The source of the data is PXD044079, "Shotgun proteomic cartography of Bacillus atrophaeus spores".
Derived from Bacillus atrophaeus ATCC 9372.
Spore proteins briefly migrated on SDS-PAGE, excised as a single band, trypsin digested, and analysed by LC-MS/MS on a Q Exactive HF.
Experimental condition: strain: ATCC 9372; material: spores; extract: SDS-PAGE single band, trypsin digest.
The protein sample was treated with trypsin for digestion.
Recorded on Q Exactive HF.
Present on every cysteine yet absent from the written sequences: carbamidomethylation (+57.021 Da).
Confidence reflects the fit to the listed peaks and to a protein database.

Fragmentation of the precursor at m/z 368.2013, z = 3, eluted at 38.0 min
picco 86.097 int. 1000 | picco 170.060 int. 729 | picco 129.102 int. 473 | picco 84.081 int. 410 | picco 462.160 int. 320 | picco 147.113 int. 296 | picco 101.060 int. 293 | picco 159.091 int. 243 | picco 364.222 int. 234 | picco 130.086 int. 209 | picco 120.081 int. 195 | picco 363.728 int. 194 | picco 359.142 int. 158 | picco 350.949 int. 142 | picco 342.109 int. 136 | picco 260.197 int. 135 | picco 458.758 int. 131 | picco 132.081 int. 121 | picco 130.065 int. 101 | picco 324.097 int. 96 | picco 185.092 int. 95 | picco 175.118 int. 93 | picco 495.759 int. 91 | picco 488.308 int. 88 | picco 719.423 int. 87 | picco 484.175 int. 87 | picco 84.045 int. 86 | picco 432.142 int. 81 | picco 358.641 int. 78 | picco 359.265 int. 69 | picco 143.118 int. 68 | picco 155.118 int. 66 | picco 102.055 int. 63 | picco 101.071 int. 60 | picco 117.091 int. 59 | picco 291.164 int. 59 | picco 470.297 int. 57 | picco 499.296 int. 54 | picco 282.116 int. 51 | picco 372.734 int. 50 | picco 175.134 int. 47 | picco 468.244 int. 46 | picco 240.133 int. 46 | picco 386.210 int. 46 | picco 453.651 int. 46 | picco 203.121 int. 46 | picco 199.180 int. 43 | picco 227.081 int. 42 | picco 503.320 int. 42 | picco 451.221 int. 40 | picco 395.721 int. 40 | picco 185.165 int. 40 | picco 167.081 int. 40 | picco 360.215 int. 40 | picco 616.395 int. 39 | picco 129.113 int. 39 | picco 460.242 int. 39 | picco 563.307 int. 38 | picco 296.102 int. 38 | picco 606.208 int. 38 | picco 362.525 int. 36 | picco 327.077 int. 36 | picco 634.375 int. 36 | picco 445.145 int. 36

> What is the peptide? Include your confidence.
WGDQKEVLK - secure, 99%

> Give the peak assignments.
y1 (147.11), y2 (260.20), y3 (359.27), y4 (488.31), y6++ (372.73), y8++ (458.76), y1-H2O (129.10), y1-NH3 (130.09), y4-H2O (470.30), y6-H2O++ (363.73), y6-NH3++ (364.22), p-NH3+++ (362.53), imm. E-H2O (84.05), imm. K-NH3 (84.08), imm. L/I (86.10), imm. Q (101.07), imm. E (102.06), imm. W (159.09)

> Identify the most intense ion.
What appears at m/z 86.097 is imm. L/I, namely the immonium ion of leucine or isoleucine.

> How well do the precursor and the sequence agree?
With a calculated m/z of 368.2012, the error comes to +0.2 ppm.

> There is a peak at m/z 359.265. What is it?
Peak at m/z 359.265, assigned y3: the last 3 residues (VLK), charge 1+.